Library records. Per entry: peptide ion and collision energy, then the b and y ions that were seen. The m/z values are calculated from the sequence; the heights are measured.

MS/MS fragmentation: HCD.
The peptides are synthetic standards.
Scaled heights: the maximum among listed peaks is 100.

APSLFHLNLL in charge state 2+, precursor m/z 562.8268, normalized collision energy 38
132.1019 55 y1
169.0972 100 b2
245.1860 54 y2
256.1292 36 b3
327.1739 10 b6++
359.2289 5 y3
369.2133 12 b4
383.7159 4 b7++
440.7374 20 b8++
516.2817 9 b5
527.3082 12 y9++
609.3719 47 y5
653.3406 58 b6
756.4403 15 y6
766.4246 34 b7
869.5244 10 y7
880.4676 45 b8
956.5564 44 y8
993.5516 7 b9
1053.6091 6 y9

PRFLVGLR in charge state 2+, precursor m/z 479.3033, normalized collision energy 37
175.1190 93 y1
254.1611 35 b2
288.2030 3 y2
345.2245 18 y3
401.2296 6 b3
430.7769 19 y7++
444.2929 24 y4
514.3137 18 b4
557.3770 34 y5
613.3820 19 b5
670.4035 60 b6
704.4454 100 y6
783.4875 23 b7

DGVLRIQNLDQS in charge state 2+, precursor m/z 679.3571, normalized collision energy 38
106.0499 20 y1
173.0557 16 b2
234.1084 29 y2
272.1241 45 b3
349.1354 7 y3
385.2082 7 b4
448.7511 4 b8++
505.2931 2 b9++
541.3093 67 b5
562.8066 2 b10++
654.3933 19 b6
782.4519 65 b7
896.4948 100 b8
973.5061 11 y8
1009.5789 52 b9
1086.5902 11 y9
1124.6058 97 b10

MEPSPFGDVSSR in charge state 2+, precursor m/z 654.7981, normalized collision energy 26
175.1190 1 y1
261.0904 15 b2
349.1830 1 y3
358.1431 1 b3
384.1878 1 y7++
432.7141 31 y8++
445.1751 2 b4
448.2514 1 y4
476.2302 4 y9++
524.7565 100 y10++
563.2784 1 y5
589.2778 2 y11++
620.2998 3 y6
689.2963 1 b6
767.3682 2 y7
864.4210 21 y8
951.4531 4 y9
960.4131 1 b9
1047.4452 1 b10
1048.5059 22 y10
1177.5483 1 y11

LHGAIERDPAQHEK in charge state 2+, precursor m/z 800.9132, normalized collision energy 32
251.1503 54 b2
308.1717 11 b3
379.2088 11 b4
413.2143 40 y3
663.3391 28 b12++
675.8417 24 y12++
709.3628 69 y6
727.8604 54 b13++
744.3711 27 y13++
892.4636 100 b8
1060.5535 11 b10
1188.6119 41 b11
1325.6709 9 b12
1350.6760 49 y12

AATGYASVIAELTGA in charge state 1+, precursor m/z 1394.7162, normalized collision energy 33
301.1506 18 b4
464.2140 100 b5
535.2511 86 b6
622.2831 49 b7
721.3515 47 b8
834.4356 53 b9
905.4727 27 b10

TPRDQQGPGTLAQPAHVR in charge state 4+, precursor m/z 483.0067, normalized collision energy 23
175.1190 5 y1
206.1268 1 y3++
274.1874 2 y2
290.1717 25 y5++
299.6508 10 b5++
354.2010 1 y6++
363.6801 26 b6++
382.8841 64 y11+++
389.7196 7 y7++
392.1908 27 b7++
401.8913 19 y12+++
411.2463 9 y3
440.7172 2 b8++
446.2616 10 y8++
469.2279 8 b9++
470.2358 7 b4
482.2834 5 y4
496.7854 10 y9++
519.7518 9 b10++
525.2961 20 y10++
573.8226 100 y11++
576.2938 11 b11++
577.6397 2 y16+++
579.3362 81 y5
598.2944 16 b5
602.3333 48 y12++
609.9906 4 y17+++
611.8124 7 b12++
675.8417 5 b13++
707.3947 12 y6
726.3529 19 b6
778.4318 12 y7
783.3744 33 b7
891.5159 5 y8

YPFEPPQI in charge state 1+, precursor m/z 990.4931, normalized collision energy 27
260.1605 1 y2
261.1234 2 b2
357.2133 9 y3
408.1918 2 b3
454.2660 100 y4
537.2344 7 b4
583.3086 2 y5
634.2871 5 b5
827.4298 4 y7
859.3985 3 b7

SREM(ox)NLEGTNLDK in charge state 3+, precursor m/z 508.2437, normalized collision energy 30
147.1128 8 y1
244.1404 4 b2
260.6129 5 b4++
262.1397 11 y2
295.6609 1 y5++
317.6343 15 b5++
324.1716 1 y6++
373.1830 5 b3
374.1763 10 b6++
375.2238 7 y3
489.2667 9 y4
520.2184 15 b4
590.3144 7 y5
634.2614 100 b5
647.3359 78 y6
747.3454 16 b6
776.3785 64 y7
876.3880 2 b7
889.4625 2 y8